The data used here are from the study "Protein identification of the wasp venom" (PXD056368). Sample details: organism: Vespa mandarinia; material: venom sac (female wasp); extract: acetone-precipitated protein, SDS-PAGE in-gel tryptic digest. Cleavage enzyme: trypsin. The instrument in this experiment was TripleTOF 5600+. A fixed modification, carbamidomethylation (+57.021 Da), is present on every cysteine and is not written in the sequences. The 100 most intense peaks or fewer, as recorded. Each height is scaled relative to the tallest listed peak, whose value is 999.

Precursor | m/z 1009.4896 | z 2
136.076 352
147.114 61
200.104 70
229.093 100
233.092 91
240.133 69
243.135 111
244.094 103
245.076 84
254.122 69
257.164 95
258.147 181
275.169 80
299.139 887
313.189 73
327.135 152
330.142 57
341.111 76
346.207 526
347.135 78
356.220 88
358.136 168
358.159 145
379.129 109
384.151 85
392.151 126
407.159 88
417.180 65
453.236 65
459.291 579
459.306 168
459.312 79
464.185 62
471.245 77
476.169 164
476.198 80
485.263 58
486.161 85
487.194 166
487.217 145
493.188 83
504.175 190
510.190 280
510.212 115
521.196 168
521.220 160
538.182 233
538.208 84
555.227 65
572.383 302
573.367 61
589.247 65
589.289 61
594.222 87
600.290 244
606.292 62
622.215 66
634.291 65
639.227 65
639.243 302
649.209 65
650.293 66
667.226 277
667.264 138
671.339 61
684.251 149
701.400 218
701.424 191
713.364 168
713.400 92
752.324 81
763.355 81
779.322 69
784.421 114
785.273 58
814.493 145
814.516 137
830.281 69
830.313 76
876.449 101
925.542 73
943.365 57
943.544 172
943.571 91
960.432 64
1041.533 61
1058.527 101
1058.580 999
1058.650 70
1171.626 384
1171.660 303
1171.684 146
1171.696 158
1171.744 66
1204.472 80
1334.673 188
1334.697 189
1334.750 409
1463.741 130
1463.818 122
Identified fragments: 147.11 y1 | 275.17 y2 | 346.21 y3 | 459.29 y4 | 572.38 y5 | 701.42 y6 | 814.49 y7 | 943.54 y8 | 1058.58 y9 | 1171.66 y10 | 1334.70 y11 | 1463.74 y12 | 327.14 b2 | 384.15 b3 | 555.23 b5 | 684.25 b6 | 1204.47 b10 | 258.15 y2-NH3 | 925.54 y8-H2O | 1041.53 y9-NH3 | 538.18 b5-NH3 | 667.23 b6-NH3 | 830.31 b7-NH3 | 943.37 b8-NH3 | 299.14 a2 | 200.10 int. AQ | 229.09 int. GGN | 243.14 int. EI | 244.09 int. NE | 245.08 int. DE | 313.19 int. LAQ | 358.14 int. GGNE | 358.16 int. IDE | 471.25 int. IDEI | 521.22 int. EYID | 136.08 imm. Y
Leading candidate: YYGGNEYIDEIELLAQK
Certainty: 0.99
PTMs: none
Theoretical neutral mass: 2016.9680 Da